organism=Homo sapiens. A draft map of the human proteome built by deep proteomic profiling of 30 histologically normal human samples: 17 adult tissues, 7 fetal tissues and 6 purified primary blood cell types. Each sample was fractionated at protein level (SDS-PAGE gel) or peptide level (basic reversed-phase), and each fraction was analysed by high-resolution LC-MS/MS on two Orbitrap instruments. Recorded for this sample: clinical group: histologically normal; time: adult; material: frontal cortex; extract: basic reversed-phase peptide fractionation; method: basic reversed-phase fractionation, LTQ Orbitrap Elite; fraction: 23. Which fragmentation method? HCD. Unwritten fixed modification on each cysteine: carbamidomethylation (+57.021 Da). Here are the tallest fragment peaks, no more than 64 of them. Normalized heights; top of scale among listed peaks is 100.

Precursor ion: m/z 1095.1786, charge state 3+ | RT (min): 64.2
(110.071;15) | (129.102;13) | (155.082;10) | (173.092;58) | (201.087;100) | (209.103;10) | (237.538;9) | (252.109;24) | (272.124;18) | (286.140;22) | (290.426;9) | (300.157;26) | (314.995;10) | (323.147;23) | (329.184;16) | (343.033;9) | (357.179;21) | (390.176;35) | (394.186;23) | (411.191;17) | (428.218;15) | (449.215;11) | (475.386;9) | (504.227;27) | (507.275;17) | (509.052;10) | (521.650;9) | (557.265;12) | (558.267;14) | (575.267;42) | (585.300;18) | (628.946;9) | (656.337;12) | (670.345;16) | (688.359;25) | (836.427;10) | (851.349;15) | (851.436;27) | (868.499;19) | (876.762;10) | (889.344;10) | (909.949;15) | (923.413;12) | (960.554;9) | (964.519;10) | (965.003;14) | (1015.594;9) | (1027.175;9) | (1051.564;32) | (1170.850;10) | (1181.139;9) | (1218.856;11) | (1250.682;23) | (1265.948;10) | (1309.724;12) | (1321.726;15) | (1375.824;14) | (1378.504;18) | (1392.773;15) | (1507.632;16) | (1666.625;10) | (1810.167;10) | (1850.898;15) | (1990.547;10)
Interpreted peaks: imm(H) = 110.071; a2 = 173.092; b2 = 201.087; VN[Deamidated]G internal = 272.124; N[Deamidated]GL internal = 286.140; b3 = 300.157; ANH internal = 323.147; QSL internal = 329.184; N[Deamidated]GLA internal = 357.179; y3 = 390.176; ANHA internal = 394.186; y4 = 504.227; y5 = 575.267; b6 = 585.300; b7 = 656.337; y6 = 688.359
Candidate sequences:
1. AEVN[Deamidated]GLAAQGKYEGSGEDGGAAAQSLYIANHAY, 0.60